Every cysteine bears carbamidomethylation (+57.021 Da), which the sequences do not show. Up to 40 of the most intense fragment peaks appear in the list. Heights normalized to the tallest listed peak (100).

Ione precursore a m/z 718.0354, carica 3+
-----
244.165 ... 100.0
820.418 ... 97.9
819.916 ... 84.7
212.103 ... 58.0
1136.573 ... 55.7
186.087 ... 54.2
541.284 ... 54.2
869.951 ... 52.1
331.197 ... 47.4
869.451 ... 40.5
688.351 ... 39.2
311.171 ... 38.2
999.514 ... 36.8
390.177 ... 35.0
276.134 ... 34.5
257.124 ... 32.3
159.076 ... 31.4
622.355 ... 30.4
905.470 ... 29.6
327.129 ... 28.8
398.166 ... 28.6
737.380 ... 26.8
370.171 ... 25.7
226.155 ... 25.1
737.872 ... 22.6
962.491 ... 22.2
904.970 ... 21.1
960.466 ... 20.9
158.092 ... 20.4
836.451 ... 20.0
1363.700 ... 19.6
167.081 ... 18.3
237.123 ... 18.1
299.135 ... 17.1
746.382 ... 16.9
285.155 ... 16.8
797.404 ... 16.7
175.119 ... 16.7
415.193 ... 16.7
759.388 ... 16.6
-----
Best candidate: GTANAVFQNIHYVDKYSPK
Match probability: 99%
Mods: none
Calculated monoisotopic mass: 2151.0749 Da
Precursor error: +4.4 ppm
Explained intensity: 78%
Bonds covered: 13 of 18
Protein match: Glucose-1-phosphate adenylyltransferase (glgC, A3DK82)
Explained peaks:
m/z 158.09: int. AN-CO
m/z 159.08: b2
m/z 186.09: int. AN
m/z 212.10: b3-H2O
m/z 226.16: y2-H2O
m/z 244.17: y2
m/z 257.12: int. ANA
m/z 276.13: int. FQ
m/z 285.16: int. NAV
m/z 327.13: b4-NH3
m/z 331.20: y3
m/z 390.18: int. FQN
m/z 398.17: b5-NH3
m/z 415.19: b5
m/z 622.36: y5
m/z 737.38: y6
m/z 737.87: y12-NH3²⁺
m/z 746.38: y12²⁺
m/z 819.92: y13²⁺
m/z 820.42: y13²⁺ iso1
m/z 836.45: y7
m/z 869.45: y14²⁺
m/z 869.95: y14²⁺ iso1
m/z 904.97: y15²⁺
m/z 905.47: y15²⁺ iso1
m/z 999.51: y8
m/z 1136.57: y9
m/z 1363.70: y11

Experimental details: Recorded for this sample: organism: SEM1b microbial consortium (Ruminiclostridium thermocellum, Coprothermobacter proteolyticus, Methanothermobacter thermautotrophicus and others); material: cells from culture; medium: spruce cellulose medium; time: 13 h. The sample was digested using trypsin. Spectra from Q Exactive, fragmentation method HCD.